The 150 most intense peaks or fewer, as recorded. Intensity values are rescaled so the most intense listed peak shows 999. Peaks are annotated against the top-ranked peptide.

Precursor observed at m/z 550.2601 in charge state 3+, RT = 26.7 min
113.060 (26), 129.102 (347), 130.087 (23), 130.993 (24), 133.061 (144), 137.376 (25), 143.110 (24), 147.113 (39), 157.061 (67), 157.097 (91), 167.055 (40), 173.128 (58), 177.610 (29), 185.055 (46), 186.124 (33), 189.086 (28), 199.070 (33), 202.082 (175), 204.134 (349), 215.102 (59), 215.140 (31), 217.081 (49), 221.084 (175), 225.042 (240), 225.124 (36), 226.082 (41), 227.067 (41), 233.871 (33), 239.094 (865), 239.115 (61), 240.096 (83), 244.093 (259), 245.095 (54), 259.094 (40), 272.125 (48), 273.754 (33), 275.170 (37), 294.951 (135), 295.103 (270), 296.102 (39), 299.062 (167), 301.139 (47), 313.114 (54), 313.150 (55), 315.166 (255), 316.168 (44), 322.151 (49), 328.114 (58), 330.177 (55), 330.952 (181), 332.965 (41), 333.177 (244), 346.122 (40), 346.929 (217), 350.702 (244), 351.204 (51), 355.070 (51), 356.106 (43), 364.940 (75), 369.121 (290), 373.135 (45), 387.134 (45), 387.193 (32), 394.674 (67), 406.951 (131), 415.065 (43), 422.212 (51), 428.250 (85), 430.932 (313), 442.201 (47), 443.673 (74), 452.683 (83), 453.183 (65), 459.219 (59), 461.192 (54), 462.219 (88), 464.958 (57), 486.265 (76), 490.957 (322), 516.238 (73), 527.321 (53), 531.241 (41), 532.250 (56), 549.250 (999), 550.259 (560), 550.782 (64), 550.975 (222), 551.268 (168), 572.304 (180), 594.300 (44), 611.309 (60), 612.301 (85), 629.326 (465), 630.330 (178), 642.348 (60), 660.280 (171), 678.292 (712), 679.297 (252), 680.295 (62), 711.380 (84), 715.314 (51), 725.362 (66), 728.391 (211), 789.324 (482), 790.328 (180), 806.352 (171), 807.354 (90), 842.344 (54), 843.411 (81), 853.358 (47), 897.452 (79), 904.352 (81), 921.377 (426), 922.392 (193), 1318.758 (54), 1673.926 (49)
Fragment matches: 147.113 (y1 +K), 204.134 (y2 +G), 333.177 (y3 +E), 462.219 (y4 +E), 678.292 (y6 +ES), 806.352 (y7 +Q), 921.377 (y8 +D), 461.192 (y8^2), 202.082 (b2 +SN), 330.177 (b3 +K), 459.219 (b4 +E), 572.304 (b5 +L), 629.326 (b6 +G), 315.166 (b6^2), 728.391 (b7 +V), 843.411 (b8 +D), 422.212 (b8^2), 129.102 (y1-H2O), 130.087 (y1-NH3), 186.124 (y2-H2O), 531.241 (y5-H2O), 660.280 (y6-H2O), 789.324 (y7-NH3), 394.674 (y7-H2O^2), 904.352 (y8-NH3), 452.683 (y8-NH3^2), 185.055 (b2-NH3), 313.150 (b3-NH3), 611.309 (b6-H2O), 612.301 (b6-NH3), 550.259 (prec^3), 157.097 (internal-GV), 189.086 (internal-ES-CO), 199.070 (internal-ES-H2O), 215.102 (internal-VD), 217.081 (internal-ES), 244.093 (internal-DQ), 259.094 (internal-EE), 272.125 (internal-GVD), 328.114 (internal-ESE-H2O), 346.122 (internal-ESE), 373.135 (internal-DQE), 428.250 (internal-KELG), 245.095 (internal-DQ 13C), 453.183 (y8-NH3^2 13C), 630.330 (b6 13C), 679.297 (y6 13C), 680.295 (y6 13C2), 790.328 (y7-NH3 13C), 807.354 (y7 13C)
Rank 1: SNKELGVDQESEEGK
Posterior probability: 0.99
Close rivals: n/a
Elemental formula: C66H109N19O30; Calculated monoisotopic mass: 1647.7588 Da; Share of listed intensity explained: 49%; Bonds covered: 12 of 14; Protein: Calpain-3 (CAPN3, P20807); Residues: 611-625; Species: Homo sapiens; Measured neutral mass: 1647.758 Da; Residues the ladder does not order: S1-N2, E10-S11

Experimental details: Derived from Homo sapiens. Which fragmentation method? HCD.